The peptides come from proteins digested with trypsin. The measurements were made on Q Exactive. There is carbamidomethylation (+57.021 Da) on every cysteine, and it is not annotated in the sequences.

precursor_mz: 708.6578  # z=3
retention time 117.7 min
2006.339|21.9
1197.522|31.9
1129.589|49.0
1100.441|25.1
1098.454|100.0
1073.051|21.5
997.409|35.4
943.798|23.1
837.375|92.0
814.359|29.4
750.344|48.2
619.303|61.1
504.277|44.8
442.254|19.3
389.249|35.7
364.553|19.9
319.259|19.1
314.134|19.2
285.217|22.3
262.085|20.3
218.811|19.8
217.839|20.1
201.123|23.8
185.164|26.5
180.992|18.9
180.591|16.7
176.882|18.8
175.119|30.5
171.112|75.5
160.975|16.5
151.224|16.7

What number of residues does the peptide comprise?
A total of 19 residues.

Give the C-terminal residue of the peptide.
Arginine, i.e. R.

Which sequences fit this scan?
  AVVNDADELVTCSMDDTLR | almost certain, 99%

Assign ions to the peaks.
171.112 b2+ | 175.119 y1+ | 201.123 VT internal | 262.085 TC internal | 389.249 y3+ | 504.277 y4+ | 619.303 y5+ | 750.344 y6+ | 814.359 b8+ | 837.375 y7+ | 997.409 y8+ | 1098.454 y9+ | 1197.522 y10+

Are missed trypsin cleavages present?
Count: 0.

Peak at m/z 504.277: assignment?
The peak at m/z 504.277 is y4+: the last 4 residues (DTLR), charge 1+.

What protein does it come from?
WD repeat domain 1 (WDR1, A0A671UFB5), residues 373 to 391.